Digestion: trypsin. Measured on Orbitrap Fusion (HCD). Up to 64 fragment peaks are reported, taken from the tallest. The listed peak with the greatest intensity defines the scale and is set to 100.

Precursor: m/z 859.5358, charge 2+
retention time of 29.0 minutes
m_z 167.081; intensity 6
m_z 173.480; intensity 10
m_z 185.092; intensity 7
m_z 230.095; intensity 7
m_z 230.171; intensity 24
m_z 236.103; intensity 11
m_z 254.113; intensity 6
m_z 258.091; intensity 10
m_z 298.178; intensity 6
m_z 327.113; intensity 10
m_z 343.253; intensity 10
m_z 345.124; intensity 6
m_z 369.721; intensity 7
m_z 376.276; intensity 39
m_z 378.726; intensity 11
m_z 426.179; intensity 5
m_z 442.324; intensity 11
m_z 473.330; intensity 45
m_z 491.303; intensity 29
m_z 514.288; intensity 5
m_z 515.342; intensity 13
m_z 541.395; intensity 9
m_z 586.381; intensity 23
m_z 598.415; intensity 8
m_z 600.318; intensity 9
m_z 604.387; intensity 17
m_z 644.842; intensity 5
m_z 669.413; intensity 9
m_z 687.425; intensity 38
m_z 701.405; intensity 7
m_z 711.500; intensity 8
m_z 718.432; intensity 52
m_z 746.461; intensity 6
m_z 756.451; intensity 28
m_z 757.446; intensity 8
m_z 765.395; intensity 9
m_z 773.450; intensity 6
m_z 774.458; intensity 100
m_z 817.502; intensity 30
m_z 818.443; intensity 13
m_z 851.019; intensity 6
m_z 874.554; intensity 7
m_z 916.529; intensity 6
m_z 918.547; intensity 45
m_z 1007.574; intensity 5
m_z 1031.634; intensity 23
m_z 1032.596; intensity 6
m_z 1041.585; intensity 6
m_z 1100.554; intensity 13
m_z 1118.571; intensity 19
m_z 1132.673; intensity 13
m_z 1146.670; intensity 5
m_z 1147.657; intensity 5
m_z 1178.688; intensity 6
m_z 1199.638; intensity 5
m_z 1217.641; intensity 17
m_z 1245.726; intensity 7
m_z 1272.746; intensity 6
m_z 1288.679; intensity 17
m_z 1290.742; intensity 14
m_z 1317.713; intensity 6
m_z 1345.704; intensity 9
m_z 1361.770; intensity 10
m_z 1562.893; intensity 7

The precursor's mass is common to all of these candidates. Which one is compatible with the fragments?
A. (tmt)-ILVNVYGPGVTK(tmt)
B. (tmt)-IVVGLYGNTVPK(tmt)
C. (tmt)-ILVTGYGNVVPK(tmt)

B = (tmt)-IVVGLYGNTVPK(tmt). Matches among the b and y ions: 2 for A, 11 for B and 5 for C.

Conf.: 99%
Labelled peaks: tag ion 230.171, b1 343.253, y1 376.276, b2 442.324, y2 473.330, b3 541.395, b4 598.415, b5 711.500, prec-NH3(2+) 851.019, b6 874.554, y7 1007.574, b9 1146.670, b10 1245.726
Likely co-fragmented peptide: (tmt)-TLAATSPC(cam)SVAGTTLTVNLDK(tmt)/3 at m/z 860.14, with y2 491.303, b3 515.342, b4 586.381, y3 604.387, b5 687.425, y4 718.432, b6 774.458, y5 817.502, y6 918.547, y7 1031.634, b9 1118.571, y8 1132.673, b10 1217.641, b11 1288.679, y10 1290.742, b12 1345.704